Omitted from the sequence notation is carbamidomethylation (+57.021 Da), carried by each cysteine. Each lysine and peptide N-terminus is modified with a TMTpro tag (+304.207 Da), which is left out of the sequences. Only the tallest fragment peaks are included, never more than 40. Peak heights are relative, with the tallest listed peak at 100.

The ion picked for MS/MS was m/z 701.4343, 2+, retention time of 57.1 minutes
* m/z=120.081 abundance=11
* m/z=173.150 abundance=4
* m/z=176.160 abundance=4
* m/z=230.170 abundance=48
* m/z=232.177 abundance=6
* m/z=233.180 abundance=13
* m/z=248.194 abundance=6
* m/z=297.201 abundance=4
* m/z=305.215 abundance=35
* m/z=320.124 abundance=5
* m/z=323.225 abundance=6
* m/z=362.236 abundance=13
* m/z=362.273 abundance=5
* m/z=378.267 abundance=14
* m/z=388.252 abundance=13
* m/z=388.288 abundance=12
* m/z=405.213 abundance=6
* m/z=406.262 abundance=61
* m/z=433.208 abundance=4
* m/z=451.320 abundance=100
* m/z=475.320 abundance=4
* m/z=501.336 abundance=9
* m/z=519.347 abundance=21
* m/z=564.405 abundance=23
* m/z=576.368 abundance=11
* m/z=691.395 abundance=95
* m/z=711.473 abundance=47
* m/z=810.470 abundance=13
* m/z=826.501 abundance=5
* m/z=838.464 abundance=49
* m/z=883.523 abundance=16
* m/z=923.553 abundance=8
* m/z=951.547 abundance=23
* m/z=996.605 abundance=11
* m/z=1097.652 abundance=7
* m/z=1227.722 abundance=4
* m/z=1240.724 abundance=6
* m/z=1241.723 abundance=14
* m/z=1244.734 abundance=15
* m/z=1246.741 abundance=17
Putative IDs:
#1 TLGDFIK (tentative, 50%)
#2 TIGDFLK (tentative, 50%)
Observed mass: 1400.854 Da
Fragment matches under the best match: 120.081: Imm-F, 305.215: cleaved tag, 320.124: int GDF, 378.267: a1, 406.262: b1, 433.208: int LGDF, 451.320: y1, 501.336: b2-18, 519.347: b2, 564.405: y2, 576.368: b3, 691.395: b4, 711.473: y3, 810.470: a5, 826.501: y4, 838.464: b5, 883.523: y5, 923.553: a6, 951.547: b6, 996.605: y6

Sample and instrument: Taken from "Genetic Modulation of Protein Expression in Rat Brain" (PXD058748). The biological source of the sample is Rattus norvegicus. Conditions of this sample: material: whole brain. Protease: trypsin. Acquisition details: instrument Orbitrap Fusion, fragmentation HCD.